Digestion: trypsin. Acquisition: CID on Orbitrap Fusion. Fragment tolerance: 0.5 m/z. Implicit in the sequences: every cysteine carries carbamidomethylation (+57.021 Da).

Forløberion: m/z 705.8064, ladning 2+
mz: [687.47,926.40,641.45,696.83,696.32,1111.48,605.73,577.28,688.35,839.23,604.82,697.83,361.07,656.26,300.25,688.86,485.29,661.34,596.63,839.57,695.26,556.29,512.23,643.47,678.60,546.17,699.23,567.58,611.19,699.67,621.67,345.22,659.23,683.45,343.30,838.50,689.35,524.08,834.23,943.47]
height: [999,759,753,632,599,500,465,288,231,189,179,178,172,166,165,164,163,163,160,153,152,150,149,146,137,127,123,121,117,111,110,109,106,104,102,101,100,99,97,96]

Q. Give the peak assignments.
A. 361.07 [y(3) +GER], 577.28 [y(5) +SE], 839.23 [y(7) +DF], 926.40 [y(8) +S], 1111.48 [y(10) +GQ], 556.29 [y(10)(2+)], 605.73 [y(11)(2+) +V], 300.25 [b(3) +AEV], 485.29 [b(5) +GQ], 687.47 [b(7) +SD], 834.23 [b(8) +F], 696.83 [parent-H2O(2+)], 688.35 [b(7) 13C]

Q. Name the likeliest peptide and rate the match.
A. AEVGQSDFSEGER
Reliability: almost certain, 99%

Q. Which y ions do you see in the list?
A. y3, y5, y7, y8, y10 and y11.

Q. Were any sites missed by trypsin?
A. None.

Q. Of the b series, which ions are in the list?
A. b3, b5, b7 and b8.